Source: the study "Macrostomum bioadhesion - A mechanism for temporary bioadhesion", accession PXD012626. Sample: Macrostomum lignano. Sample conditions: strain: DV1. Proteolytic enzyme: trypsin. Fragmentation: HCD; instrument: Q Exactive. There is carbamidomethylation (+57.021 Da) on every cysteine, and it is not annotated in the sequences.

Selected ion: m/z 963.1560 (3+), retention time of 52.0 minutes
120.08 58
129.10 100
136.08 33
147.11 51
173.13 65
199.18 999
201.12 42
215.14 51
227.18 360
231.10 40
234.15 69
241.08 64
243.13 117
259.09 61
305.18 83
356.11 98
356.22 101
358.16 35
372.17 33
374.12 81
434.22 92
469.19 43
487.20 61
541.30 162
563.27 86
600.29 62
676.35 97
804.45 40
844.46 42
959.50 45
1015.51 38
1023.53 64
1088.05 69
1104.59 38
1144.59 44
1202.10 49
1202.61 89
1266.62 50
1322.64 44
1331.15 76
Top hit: LIEEDLEQTEGRLQEATQKLEEASK (confidence 0.99)
Elemental formula: C121H203N33O48
Calculated mass: 2886.4458 Da
Precursor mass error: +0.1 ppm
Explained intensity: 88%
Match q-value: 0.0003
Labelled peaks: y(1)-H2O = 129.10; y(1) = 147.11; a(2) = 199.18; int(IE-CO) = 215.14; b(2) = 227.18; int(TE) = 231.10; y(2) = 234.15; int(EE-H2O) = 241.08; int(IE) = 243.13; int(EE) = 259.09; y(3) = 305.18; int(EED-H2O) = 356.11; b(3) = 356.22; int(EDL) = 358.16; int(IEE) = 372.17; int(EED) = 374.12; y(4) = 434.22; int(IEED) = 487.20; y(5) = 563.27; b(5) = 600.29; y(6) = 676.35; y(7) = 804.45; y(15)^2 = 844.46; y(17)^2 = 959.50; y(18)^2 = 1023.53; y(19)^2 = 1088.05; y(10) = 1104.59; y(20)^2 = 1144.59; y(21)^2 = 1202.10; y(21)^2 iso1 = 1202.61; y(22)^2 = 1266.62; y(23)-NH3^2 = 1322.64; y(23)^2 = 1331.15